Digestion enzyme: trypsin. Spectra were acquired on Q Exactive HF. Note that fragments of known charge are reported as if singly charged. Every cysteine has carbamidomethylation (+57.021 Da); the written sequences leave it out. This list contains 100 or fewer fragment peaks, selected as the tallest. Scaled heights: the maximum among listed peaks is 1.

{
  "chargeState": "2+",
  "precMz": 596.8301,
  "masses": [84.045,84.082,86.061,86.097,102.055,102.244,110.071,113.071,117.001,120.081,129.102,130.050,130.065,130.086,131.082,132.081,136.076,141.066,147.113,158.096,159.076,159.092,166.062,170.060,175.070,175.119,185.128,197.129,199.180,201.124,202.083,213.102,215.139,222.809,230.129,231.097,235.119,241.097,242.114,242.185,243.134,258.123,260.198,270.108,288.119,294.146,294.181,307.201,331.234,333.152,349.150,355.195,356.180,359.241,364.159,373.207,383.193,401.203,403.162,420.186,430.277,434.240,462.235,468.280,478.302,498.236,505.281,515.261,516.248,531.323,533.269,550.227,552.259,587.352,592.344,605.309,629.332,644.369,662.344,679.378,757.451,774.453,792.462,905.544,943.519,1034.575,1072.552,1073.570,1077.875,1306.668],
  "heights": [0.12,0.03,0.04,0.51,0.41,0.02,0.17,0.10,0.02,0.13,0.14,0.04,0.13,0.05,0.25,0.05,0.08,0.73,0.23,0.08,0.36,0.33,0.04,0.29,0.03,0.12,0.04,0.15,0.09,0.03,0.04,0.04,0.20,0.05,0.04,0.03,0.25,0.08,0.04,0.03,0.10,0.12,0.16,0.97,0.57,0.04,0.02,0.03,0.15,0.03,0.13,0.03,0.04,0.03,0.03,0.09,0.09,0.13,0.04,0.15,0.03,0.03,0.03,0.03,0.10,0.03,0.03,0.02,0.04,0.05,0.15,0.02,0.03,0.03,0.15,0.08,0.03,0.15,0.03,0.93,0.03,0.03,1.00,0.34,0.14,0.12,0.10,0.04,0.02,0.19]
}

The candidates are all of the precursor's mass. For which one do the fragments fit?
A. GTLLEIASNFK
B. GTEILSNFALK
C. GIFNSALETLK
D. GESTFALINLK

Answer: B, GTEILSNFALK.

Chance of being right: 0.99
Peak annotations:
ion	m/z
y7+	792.462
b3-H2O+	270.108
y6+	679.378
b2-H2O+	141.066
b3+	288.119
Imm-L/I	86.097
Imm-E	102.055
b2+	159.076
y8+	905.544
a2+	131.082
y1+	147.113
internal EI-CO	215.139
y2+	260.198
internal SNFA	420.186
y3+	331.234
y5+	592.344
y1-H2O+	129.102
internal SNF	349.150
Imm-F	120.081
b4+	401.203
Imm-E-H2O	84.045
y4+	478.302
internal EI	243.134
b4-H2O+	383.193
a4+	373.207
y1-NH3+	130.086
internal AL	185.128
internal SN	202.083
Imm-K-NH3	84.082
y6-NH3+	662.344
internal LS	201.124
y2-H2O+	242.185
internal TE	231.097
internal LSNF	462.235
y7-H2O+	774.453